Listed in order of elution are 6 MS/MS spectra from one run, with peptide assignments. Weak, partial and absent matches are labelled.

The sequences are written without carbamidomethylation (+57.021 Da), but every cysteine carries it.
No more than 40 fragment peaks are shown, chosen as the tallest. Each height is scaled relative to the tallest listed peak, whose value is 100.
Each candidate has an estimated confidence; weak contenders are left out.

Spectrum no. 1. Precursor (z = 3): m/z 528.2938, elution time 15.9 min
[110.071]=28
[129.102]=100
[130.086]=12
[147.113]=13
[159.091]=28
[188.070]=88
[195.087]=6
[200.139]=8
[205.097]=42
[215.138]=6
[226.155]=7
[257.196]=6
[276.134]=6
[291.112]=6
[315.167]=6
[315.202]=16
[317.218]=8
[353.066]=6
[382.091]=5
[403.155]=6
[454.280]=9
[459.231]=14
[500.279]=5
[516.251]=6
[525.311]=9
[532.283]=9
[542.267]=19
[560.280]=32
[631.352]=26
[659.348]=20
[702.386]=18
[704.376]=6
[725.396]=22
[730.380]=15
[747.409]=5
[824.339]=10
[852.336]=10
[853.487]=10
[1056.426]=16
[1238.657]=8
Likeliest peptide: RSGSATVAKAEAHGLK [99%]
Formula: C66H115N23O22; Bond coverage: 9 of 15; Neutral mass: 1581.860 Da; Cleavage: one end was not made by the enzyme
Peak annotations:
y1	147.113
y3	317.218
y4	454.280
y5	525.311
y7	725.396
y8	853.487
b5	459.231
b6	560.280
b7	659.348
b8	730.380
y1-H2O	129.102
y1-NH3	130.086
b6-H2O	542.267
a6	532.283
a7	631.352
a8	702.386
Imm-H	110.071

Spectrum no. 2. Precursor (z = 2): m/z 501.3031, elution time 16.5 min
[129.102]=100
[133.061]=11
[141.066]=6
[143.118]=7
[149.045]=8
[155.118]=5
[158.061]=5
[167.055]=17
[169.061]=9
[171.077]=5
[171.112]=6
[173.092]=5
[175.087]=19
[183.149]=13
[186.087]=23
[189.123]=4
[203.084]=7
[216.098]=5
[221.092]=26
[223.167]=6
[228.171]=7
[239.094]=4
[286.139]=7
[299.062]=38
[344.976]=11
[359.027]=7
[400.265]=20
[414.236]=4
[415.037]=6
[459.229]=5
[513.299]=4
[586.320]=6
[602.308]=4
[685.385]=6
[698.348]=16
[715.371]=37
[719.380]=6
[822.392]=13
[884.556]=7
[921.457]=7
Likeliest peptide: KVADVKTAVA [80%]
Neutral mass: 1000.592 Da
Peak annotations:
y2	189.123
b2	228.171
b4	414.236
b5	513.299
y2-H2O	171.112
y7-H2O	685.385

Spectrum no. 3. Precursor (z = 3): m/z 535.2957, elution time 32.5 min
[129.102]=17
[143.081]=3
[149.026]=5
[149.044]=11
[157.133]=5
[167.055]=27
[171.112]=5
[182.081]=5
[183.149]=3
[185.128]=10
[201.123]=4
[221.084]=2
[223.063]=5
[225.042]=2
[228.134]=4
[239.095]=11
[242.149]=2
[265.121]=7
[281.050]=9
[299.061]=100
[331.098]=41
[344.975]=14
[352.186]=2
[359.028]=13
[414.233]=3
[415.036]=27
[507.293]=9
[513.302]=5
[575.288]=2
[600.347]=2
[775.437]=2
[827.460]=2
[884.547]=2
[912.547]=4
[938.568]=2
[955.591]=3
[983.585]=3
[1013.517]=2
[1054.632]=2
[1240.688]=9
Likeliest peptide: KVADVKTAVAAADVVM(ox) [90%]
Formula: C69H122N18O23S; Bond coverage: 7 of 15; Neutral mass: 1602.865 Da; Cleavage: one end was not made by the enzyme
Peak annotations:
y2	265.121
b4	414.233
b5	513.302
b9	912.547
b10	983.585
b11	1054.632
b13	1240.688
y2-CH4SO	201.123
a10	955.591

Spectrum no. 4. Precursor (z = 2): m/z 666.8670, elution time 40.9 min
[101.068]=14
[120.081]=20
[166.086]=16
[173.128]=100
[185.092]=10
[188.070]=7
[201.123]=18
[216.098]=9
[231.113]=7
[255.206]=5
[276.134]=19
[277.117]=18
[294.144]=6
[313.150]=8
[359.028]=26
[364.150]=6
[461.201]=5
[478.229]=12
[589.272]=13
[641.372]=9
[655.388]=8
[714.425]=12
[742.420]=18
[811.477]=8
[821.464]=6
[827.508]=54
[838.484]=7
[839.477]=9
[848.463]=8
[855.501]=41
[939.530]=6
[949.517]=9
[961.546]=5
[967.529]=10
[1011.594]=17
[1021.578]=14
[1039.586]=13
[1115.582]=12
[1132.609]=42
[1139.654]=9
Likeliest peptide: SIGNIRTLPSQF [99%]
Formula: C59H97N17O18; Bond coverage: 8 of 11; Neutral mass: 1331.719 Da; Cleavage: one end was not made by the enzyme
Peak annotations:
y1	166.086
y2	294.144
y4	478.229
y7	848.463
y8	961.546
y10	1132.609
b2	201.123
b6	641.372
b7	742.420
b8	855.501
b10	1039.586
y2-H2O	276.134
y2-NH3	277.117
y3-NH3	364.150
y4-NH3	461.201
y10-NH3	1115.582
b8-NH3	838.484
b10-H2O	1021.578
a2	173.128
a7	714.425
a8	827.508
a10	1011.594
int. PS	185.092
int. SQ	216.098
int. PSQ	313.150
Imm-F	120.081

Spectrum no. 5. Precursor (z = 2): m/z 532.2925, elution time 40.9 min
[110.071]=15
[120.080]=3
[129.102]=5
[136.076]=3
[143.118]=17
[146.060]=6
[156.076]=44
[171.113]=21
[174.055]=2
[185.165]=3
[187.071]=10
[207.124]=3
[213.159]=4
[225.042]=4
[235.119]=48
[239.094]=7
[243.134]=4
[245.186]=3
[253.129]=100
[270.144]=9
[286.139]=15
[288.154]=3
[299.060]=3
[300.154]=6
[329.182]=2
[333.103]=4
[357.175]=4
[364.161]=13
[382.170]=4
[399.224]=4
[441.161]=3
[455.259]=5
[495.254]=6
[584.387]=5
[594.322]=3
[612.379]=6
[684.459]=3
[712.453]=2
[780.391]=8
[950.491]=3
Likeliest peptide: IGIGEVLEPH [99%]
Formula: C48H78N12O15; Bond coverage: 8 of 9; Neutral mass: 1062.570 Da; Cleavage: one end was not made by the enzyme
Peak annotations:
y1	156.076
y2	253.129
y3	382.170
y4	495.254
y5	594.322
y7	780.391
y9	950.491
b2	171.113
y2-H2O	235.119
y3-H2O	364.161
a2	143.118
int. VL-CO	185.165
int. GE	187.071
int. VL	213.159
int. LE	243.134
int. GEV	286.139
int. IGE	300.154
int. GIGE	357.175
int. IGEV	399.224
Imm-H	110.071

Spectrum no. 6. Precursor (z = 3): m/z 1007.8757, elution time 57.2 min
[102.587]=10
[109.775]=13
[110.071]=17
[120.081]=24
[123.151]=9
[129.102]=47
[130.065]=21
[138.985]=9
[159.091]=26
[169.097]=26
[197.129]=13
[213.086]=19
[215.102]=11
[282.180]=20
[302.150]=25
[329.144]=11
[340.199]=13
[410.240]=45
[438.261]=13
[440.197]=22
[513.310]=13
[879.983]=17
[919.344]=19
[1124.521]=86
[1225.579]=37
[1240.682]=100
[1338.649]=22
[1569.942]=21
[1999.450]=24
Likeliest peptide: KVADVKTAVAAADVVMILTPDEFQGRLY selected as M+1 [60%]
Neutral mass: 3020.605 Da (M+1 peak)
Peak annotations:
y9	1124.521
y10	1225.579
y11	1338.649
b5	513.310
b13	1240.682
b3-NH3	282.180
int. PD	213.086
int. DV	215.102
int. AAAD	329.144
Imm-F	120.081

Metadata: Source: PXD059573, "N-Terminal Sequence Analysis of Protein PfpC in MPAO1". Species: Pseudomonas aeruginosa PAO1. A Coomassie-stained gel band of the protein PfpC from Pseudomonas aeruginosa MPAO1 was digested in-gel and analysed by LC-MS/MS. The aim was to map its N-terminal sequence and detect its degradation. Sample details: strain: MPAO1; extract: in-gel protease digest. Protease: chymotrypsin. Instrument of acquisition: Q Exactive HF.